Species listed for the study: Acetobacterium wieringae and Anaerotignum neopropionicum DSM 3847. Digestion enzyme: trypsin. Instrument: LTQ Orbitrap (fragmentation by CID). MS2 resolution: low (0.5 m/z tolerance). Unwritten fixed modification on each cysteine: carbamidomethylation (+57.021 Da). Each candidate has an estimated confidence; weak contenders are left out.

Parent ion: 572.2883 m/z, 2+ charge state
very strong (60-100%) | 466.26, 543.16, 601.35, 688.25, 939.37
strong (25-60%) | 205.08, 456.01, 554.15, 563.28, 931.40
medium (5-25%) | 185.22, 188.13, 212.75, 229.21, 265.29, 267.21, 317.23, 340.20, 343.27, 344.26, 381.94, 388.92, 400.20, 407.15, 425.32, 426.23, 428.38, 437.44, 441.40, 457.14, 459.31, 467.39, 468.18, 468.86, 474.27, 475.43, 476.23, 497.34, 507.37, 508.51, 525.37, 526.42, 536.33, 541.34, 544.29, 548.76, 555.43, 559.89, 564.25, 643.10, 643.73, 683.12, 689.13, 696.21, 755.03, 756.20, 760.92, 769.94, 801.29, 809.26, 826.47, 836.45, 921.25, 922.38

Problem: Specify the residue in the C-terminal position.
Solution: Tryptophan, written W.

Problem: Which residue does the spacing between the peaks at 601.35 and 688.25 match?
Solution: The difference is 86.90, which corresponds to serine (S), residue mass 87.03.

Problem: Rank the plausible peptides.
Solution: DLNLSPDALW
Probability correct: 0.99
Next best: none close

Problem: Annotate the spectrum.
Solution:
y1+: 205.08
y5+: 601.35
y6+: 688.25
y7+: 801.29
b4+: 456.01
b5+: 543.16
b9+: 939.37
b8-NH3+: 809.26
parent-H2O++: 563.28
b4+ M+1: 457.14
b5+ M+1: 544.29
y6+ M+1: 689.13

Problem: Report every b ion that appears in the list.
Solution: b4, b5 and b9.

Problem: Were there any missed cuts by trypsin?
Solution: It has none.

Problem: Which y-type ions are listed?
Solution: y1, y5, y6 and y7.

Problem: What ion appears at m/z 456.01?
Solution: The peak at m/z 456.01 is b4+: the first 4 residues (DLNL), charge 1+.